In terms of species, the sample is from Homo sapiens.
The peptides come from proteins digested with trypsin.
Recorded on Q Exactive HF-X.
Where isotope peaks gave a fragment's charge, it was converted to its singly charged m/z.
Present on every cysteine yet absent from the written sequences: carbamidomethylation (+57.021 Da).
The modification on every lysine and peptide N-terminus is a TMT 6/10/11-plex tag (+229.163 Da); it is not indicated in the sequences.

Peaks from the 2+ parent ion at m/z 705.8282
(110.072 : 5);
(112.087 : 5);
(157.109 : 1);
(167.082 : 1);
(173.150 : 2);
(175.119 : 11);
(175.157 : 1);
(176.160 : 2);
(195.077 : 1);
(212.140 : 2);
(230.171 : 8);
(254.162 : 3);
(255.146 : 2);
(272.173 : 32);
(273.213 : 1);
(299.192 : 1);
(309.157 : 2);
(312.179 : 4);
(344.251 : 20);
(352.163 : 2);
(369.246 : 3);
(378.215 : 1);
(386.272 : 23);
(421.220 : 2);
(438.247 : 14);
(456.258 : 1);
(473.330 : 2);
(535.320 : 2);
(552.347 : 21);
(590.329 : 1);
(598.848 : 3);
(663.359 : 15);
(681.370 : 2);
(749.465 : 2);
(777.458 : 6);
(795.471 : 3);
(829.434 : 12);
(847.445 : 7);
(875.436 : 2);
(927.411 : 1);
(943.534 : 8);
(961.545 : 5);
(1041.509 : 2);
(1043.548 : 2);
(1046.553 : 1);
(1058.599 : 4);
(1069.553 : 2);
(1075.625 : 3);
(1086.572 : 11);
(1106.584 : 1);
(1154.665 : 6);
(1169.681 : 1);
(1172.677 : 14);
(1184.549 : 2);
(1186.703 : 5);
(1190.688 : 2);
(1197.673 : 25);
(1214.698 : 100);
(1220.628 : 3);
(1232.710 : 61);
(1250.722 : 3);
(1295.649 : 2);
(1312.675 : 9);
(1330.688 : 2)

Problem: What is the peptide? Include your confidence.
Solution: RPS(+79.97)PQPS(+79.97)PR (99%)

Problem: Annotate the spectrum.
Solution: imm. R-NH3 = 112.087, y1-H2O = 157.109, y1 = 175.119, whole tag = 230.171, y2-H2O = 254.162, y2-NH3 = 255.146, y2 = 272.173, b1 = 386.272, y4-H3PO4 = 438.247, b3-H3PO4 = 552.347, y6-H3PO4 = 663.359, b5-H3PO4 = 777.458, b5 = 875.436, y8-H3PO4 = 927.411, b7-H3PO4 = 1041.509